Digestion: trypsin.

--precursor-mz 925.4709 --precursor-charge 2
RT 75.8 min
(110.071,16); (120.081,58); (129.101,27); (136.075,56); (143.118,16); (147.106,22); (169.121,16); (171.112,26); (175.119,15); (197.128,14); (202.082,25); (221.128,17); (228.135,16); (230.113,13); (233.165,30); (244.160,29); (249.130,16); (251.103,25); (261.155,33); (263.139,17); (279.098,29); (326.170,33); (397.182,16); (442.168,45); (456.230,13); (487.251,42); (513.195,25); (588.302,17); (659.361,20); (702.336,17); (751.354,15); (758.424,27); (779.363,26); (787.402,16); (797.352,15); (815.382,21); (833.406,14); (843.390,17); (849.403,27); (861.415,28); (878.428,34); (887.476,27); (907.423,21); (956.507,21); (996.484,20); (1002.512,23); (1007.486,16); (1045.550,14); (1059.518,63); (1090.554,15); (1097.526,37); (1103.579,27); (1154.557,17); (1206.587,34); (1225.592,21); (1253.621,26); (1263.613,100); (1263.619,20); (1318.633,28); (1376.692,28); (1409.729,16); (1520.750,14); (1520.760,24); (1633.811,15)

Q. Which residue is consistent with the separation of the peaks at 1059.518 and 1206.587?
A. Observed 147.069, residue mass 147.068, matched to phenylalanine (F).

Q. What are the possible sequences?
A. CLLGSLGFGDEVHAYLR (prob. 0.99)

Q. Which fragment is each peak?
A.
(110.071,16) [Imm-H]; (120.081,58) [Imm-F]; (129.101,27) [?]; (136.075,56) [Imm-Y]; (143.118,16) [?]; (147.106,22) [?]; (169.121,16) [?]; (171.112,26) [?]; (175.119,15) [y1+]; (197.128,14) [?]; (202.082,25) [?]; (221.128,17) [?]; (228.135,16) [?]; (230.113,13) [?]; (233.165,30) [?]; (244.160,29) [?]; (249.130,16) [?]; (251.103,25) [?]; (261.155,33) [?]; (263.139,17) [?]; (279.098,29) [?]; (326.170,33) [?]; (397.182,16) [?]; (442.168,45) [?]; (456.230,13) [b5-H2O+]; (487.251,42) [?]; (513.195,25) [?]; (588.302,17) [?]; (659.361,20) [y5+]; (702.336,17) [?]; (751.354,15) [?]; (758.424,27) [y6+]; (779.363,26) [?]; (787.402,16) [?]; (797.352,15) [?]; (815.382,21) [?]; (833.406,14) [?]; (843.390,17) [?]; (849.403,27) [?]; (861.415,28) [?]; (878.428,34) [?]; (887.476,27) [y7+]; (907.423,21) [?]; (956.507,21) [?]; (996.484,20) [?]; (1002.512,23) [y8+]; (1007.486,16) [?]; (1045.550,14) [?]; (1059.518,63) [y9+]; (1090.554,15) [?]; (1097.526,37) [?]; (1103.579,27) [?]; (1154.557,17) [?]; (1206.587,34) [y10+]; (1225.592,21) [?]; (1253.621,26) [?]; (1263.613,100) [y11+]; (1263.619,20) [?]; (1318.633,28) [?]; (1376.692,28) [y12+]; (1409.729,16) [?]; (1520.750,14) [y14+]; (1520.760,24) [?]; (1633.811,15) [y15+]
Probable second peptide in the scan: DYYALQTFFNTPNEK (2+), giving b2+ 279.098, y4+ 487.251, b4+ 513.195, y6+ 702.336, y7+ 849.403, y9+ 1097.526